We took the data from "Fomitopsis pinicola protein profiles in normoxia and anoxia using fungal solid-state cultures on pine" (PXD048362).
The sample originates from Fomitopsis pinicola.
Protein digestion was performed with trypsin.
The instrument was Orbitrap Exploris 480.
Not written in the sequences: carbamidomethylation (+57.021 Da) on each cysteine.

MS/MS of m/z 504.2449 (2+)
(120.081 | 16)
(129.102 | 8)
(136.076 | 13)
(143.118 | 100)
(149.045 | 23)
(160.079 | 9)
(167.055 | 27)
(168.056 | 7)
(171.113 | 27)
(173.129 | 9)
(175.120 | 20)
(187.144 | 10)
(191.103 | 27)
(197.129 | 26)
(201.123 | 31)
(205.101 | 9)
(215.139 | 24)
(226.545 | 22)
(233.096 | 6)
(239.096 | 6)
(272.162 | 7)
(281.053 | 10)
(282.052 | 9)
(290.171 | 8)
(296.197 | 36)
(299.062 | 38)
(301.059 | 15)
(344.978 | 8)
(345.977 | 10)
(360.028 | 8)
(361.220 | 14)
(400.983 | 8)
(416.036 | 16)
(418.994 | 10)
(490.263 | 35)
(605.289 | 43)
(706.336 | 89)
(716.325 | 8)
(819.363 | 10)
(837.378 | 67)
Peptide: GLMTDESVR
Confidence in the match: confident
Calculated monoisotopic mass: 1006.4753 Da; Precursor mass error: -0.1 ppm; Protein: S-(hydroxymethyl)glutathione dehydrogenase (FOMPIDRAFT_1022702, S8EE42); Position in protein: 123-131; Observed mass: 1006.475 Da; Order not fixed by the main ion series: G1-L2, S7-V8
What each peak is: a2 143.118, y6 706.336, y7 837.378, y5 605.289, y4 490.263, b2 171.113, y1 175.120, y3 361.220, y7-H2O 819.363, internal MT-CO 205.101, internal MT 233.096